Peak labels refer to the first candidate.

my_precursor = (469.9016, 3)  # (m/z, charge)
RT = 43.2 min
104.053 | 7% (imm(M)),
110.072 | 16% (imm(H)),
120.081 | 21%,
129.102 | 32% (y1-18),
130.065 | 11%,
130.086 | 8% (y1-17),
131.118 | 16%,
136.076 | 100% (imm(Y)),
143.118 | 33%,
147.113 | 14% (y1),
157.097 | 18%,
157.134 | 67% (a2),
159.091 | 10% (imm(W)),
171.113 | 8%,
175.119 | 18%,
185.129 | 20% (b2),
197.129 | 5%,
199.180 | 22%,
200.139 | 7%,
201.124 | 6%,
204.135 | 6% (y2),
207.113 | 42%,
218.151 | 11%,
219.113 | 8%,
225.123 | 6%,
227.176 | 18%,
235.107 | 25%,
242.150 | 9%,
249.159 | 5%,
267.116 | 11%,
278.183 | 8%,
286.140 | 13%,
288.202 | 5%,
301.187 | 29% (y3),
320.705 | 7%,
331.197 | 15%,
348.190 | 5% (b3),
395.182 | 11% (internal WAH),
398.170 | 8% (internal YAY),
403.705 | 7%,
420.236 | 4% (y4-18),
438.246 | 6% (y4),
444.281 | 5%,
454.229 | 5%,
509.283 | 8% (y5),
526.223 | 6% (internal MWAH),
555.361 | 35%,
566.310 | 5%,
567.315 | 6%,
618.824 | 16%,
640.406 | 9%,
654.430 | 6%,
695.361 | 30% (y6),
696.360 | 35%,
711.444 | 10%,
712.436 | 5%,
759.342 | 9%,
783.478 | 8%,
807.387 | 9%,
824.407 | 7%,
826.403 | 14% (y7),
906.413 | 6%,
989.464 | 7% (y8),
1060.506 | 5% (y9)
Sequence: ALYAYMWAHPGK
Certainty: very strong, 99%
Competing matches: none
Molecular formula: C68H94N16O15S
Theoretical neutral mass: 1406.6805 Da
Precursor mass error: +1.7 ppm
Share of listed intensity explained: 44%
Cleavages seen: 10 of 11
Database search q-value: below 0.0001
Source protein: 1,4-alpha-glucan branching enzyme GlgB (glgB, Q0RDE2)
Protein positions: 633-644
Organism: Frankia alni
Precursor neutral mass: 1406.683 Da
Order not shown by the fragments: A1-L2
Likely also present: GVEVPAVLR [z=2] - b2 157.097, y1 175.119, b3 286.140, y2 288.202, y5 555.361, y6 654.430, y7 783.478

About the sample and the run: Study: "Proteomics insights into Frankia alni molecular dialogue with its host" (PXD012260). Sampled organism(s): Frankia alni ACN14a. Conditions of this sample: strain: ACN14a. The enzyme used for digestion was trypsin. The mass spectrometer was Q Exactive.